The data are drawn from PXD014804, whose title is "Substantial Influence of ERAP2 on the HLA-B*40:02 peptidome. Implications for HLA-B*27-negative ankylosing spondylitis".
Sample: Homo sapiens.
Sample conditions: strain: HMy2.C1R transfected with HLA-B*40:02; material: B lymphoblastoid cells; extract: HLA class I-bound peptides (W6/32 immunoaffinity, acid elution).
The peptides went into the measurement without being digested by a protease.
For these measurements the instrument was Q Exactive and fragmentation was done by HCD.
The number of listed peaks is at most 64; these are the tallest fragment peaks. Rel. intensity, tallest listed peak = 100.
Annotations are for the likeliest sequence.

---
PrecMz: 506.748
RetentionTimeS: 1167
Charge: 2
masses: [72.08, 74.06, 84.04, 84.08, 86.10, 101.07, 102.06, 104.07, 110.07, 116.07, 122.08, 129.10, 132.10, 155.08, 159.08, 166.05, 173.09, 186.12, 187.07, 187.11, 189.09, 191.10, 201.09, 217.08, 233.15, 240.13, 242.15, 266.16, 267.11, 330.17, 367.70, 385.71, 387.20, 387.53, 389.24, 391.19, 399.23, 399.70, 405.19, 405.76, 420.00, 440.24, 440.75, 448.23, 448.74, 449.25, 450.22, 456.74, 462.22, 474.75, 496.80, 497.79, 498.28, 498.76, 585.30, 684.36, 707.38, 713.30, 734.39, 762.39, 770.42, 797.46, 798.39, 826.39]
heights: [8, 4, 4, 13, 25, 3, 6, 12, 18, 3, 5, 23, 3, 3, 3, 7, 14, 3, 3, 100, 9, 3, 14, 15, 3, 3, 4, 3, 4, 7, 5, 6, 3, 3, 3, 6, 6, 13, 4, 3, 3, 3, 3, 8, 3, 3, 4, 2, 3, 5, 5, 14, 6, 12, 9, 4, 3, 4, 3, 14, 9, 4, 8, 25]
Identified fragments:
187.11,y2
86.10,immonium L/I
826.39,b7
110.07,immonium H
762.39,b7-CH4SO
84.08,immonium K-NH3
798.39,a7
102.06,immonium E
474.75,precursor-CH4SO(2+)
84.04,immonium E-H2O
267.11,b2
713.30,b6
405.19,b7-NH3(2+)
462.22,b8(2+)
Peptide matches:
- HEM(ox)KNGIPA	0.95
PTMs: oxidation on M3
Explained intensity: 44%
Backbone bonds with an ion: 4 of 8
Organism: Homo sapiens
Observed mass: 1011.481 Da